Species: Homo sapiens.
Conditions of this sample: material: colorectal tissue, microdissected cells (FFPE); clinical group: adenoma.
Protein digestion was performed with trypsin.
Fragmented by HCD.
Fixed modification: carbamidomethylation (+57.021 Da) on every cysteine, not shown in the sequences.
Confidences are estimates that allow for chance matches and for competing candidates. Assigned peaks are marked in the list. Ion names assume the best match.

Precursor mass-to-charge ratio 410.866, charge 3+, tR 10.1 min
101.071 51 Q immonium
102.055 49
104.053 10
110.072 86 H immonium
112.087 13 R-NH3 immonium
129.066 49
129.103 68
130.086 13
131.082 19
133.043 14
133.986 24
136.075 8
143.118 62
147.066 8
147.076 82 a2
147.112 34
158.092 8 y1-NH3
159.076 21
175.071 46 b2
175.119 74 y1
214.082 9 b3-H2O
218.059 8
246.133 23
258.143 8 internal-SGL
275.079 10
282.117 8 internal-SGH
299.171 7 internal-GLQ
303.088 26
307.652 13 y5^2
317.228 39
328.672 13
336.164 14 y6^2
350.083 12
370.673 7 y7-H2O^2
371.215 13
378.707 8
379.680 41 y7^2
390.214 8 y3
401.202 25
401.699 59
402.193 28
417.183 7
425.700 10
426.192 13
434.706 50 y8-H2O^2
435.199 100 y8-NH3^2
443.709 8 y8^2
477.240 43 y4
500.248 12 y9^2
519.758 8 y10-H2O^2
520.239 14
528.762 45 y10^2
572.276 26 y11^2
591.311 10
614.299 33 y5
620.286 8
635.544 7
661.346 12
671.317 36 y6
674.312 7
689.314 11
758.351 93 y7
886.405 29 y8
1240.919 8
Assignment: SSGLQSGHSSQR
Confidence: 0.99
Next best: none found
Chemical formula: C47H79N19O20
Theoretical neutral mass: 1229.5749 Da
Share of listed intensity explained: 56%
Backbone bonds with an ion: 10 of 11
Species: Homo sapiens
Measured neutral mass: 1229.576 Da